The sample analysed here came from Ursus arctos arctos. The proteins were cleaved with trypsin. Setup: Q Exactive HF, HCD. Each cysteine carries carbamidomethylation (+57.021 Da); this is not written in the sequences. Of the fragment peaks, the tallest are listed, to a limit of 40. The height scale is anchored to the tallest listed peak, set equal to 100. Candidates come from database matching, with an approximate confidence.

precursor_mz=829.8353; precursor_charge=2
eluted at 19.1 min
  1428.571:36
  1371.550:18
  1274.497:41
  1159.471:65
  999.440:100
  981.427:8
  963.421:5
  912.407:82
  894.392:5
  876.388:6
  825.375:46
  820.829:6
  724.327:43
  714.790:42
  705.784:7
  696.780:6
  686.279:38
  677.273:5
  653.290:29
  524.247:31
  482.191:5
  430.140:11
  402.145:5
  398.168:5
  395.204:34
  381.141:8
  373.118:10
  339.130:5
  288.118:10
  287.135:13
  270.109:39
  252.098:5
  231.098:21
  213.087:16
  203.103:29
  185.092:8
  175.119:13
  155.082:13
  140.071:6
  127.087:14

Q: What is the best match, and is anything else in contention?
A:
- TEGPDCSSTAEEGYR | 0.99

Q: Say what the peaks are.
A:
mz,ion
127.087,internal GP-28
155.082,internal GP
175.119,y1
203.103,a2
213.087,b2-18
231.098,b2
270.109,b3-18
288.118,b3
373.118,internal PDC
395.204,y3
430.140,internal GPDC
482.191,b5-18
524.247,y4
653.290,y5
677.273,y12-18^2
686.279,y12^2
705.784,y13-18^2
714.790,y13^2
724.327,y6
820.829,p-18^2
825.375,y7
894.392,y8-18
912.407,y8
981.427,y9-18
999.440,y9
1159.471,y10
1274.497,y11
1371.550,y12
1428.571,y13

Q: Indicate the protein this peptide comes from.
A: Serotransferrin (TF, A0A452RUE7, Ursus americanus), residues 439 to 453; the same sequence is also encoded elsewhere (other genes: 2).

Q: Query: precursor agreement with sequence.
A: The theoretical m/z is 829.8336, which gives an error of +2.1 ppm.